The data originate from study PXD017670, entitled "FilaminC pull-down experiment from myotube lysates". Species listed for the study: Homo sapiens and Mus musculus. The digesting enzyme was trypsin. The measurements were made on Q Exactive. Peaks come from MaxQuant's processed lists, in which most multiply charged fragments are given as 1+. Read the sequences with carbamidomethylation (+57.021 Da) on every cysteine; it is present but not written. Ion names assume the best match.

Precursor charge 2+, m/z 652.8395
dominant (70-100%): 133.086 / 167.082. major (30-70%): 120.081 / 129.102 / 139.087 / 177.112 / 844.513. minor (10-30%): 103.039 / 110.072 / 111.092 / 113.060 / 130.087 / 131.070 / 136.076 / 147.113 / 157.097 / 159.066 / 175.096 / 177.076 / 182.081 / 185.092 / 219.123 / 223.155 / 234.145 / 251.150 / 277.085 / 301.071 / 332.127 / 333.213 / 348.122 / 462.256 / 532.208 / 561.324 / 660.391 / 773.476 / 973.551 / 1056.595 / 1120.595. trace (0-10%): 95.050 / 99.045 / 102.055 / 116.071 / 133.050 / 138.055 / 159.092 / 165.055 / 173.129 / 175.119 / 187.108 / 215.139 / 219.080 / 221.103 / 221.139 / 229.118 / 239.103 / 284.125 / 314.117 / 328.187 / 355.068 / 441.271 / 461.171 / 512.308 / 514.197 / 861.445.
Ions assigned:
147.113 → y1
234.145 → y2
333.213 → y3
462.256 → y4
561.324 → y5
660.391 → y6
773.476 → y7
844.513 → y8
973.551 → y9
1120.595 → y10
185.092 → b2
332.127 → b3
461.171 → b4
532.208 → b5
129.102 → y1-H2O
130.087 → y1-NH3
1056.595 → y10-CH4SO
167.082 → b2-H2O
314.117 → b3-H2O
514.197 → b5-H2O
157.097 → a2
328.187 → int VVE
348.122 → int AM(+15.99)E
441.271 → int LVVE
102.055 → imm. E
Likeliest peptide: (+42.01)-AAM(+15.99)EALVVEVSK
How sure: 0.70
Next best: n/a
Precursor neutral mass: 1303.664 Da